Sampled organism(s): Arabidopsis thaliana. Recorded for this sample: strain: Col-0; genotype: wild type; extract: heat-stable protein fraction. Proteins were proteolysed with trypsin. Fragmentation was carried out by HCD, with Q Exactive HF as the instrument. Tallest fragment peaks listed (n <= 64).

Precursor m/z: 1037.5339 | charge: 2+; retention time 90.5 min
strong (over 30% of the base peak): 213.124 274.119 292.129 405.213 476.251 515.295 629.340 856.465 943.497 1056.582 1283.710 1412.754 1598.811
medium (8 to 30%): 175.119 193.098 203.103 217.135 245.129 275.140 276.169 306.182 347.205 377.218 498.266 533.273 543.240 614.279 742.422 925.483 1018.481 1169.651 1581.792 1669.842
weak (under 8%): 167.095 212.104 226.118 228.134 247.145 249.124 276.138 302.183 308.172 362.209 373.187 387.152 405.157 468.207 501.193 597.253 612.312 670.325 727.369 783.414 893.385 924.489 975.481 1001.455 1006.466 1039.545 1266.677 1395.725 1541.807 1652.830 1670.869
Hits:
  (+43.01)-TFLAGEENLLSNLNPAATR: 90%
Precursor mass error: +2.0 ppm
Backbone bonds with an ion: 15 of 18
Fragment matches: 274.119 -> b2-H2O+ | 515.295 -> y5+ | 943.497 -> y9+ | 1056.582 -> y10+ | 405.213 -> b3+ | 292.129 -> b2+ | 1598.811 -> y15+ | 476.251 -> b4+ | 629.340 -> y6+ | 1283.710 -> y12+ | 1412.754 -> y13+ | 856.465 -> y8+ | 1669.842 -> y16+ | 175.119 -> y1+ | 276.169 -> y2+ | 742.422 -> y7+ | 1018.481 -> b9+ | 533.273 -> b5+ | 347.205 -> y3+ | 1581.792 -> y15-NH3+ | 377.218 -> a3+ | 925.483 -> y9-H2O+ | 498.266 -> y5-NH3+ | 612.312 -> y6-NH3+ | 1395.725 -> y13-NH3+ | 1652.830 -> y16-NH3+ | 212.104 -> NP internal | 228.134 -> NL internal | 1541.807 -> y14+ | 1039.545 -> y10-NH3+ | 1266.677 -> y12-NH3+ | 1001.455 -> b9-NH3+ | 387.152 -> AGEE internal